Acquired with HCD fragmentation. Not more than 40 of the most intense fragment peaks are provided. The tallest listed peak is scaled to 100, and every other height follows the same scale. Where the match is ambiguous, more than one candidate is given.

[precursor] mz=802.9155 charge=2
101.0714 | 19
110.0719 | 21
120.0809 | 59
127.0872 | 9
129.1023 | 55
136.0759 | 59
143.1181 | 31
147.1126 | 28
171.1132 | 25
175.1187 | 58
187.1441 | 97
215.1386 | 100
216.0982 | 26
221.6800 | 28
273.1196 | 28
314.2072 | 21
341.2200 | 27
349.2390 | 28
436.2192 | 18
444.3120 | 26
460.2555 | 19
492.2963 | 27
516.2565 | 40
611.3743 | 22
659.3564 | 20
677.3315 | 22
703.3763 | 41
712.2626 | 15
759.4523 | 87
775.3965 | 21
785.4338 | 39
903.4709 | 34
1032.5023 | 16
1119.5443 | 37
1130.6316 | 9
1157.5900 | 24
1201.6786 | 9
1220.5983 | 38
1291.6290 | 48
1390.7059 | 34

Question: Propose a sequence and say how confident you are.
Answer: TIVATSEGSLWGLDR (prob. 99%)

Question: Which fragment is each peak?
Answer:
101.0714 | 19 ?
110.0719 | 21 ?
120.0809 | 59 ?
127.0872 | 9 ?
129.1023 | 55 ?
136.0759 | 59 ?
143.1181 | 31 ?
147.1126 | 28 ?
171.1132 | 25 ?
175.1187 | 58 y1
187.1441 | 97 a2
215.1386 | 100 b2
216.0982 | 26 ?
221.6800 | 28 ?
273.1196 | 28 y2-NH3
314.2072 | 21 b3
341.2200 | 27 ?
349.2390 | 28 ?
436.2192 | 18 ?
444.3120 | 26 ?
460.2555 | 19 y4
492.2963 | 27 ?
516.2565 | 40 ?
611.3743 | 22 ?
659.3564 | 20 ?
677.3315 | 22 ?
703.3763 | 41 ?
712.2626 | 15 ?
759.4523 | 87 ?
775.3965 | 21 ?
785.4338 | 39 ?
903.4709 | 34 y8
1032.5023 | 16 y9
1119.5443 | 37 y10
1130.6316 | 9 ?
1157.5900 | 24 ?
1201.6786 | 9 ?
1220.5983 | 38 y11
1291.6290 | 48 y12
1390.7059 | 34 y13

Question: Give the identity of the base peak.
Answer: Peak m/z 215.1386 -> b2: the first 2 residues (TI), charge 1+.

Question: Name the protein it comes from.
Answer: cAMP-dependent protein kinase type II-alpha regulatory subunit (PRKAR2A, P13861), residues 220 to 234.

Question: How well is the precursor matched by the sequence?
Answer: That is an error of -2.6 ppm, since the calculated m/z is 802.9176.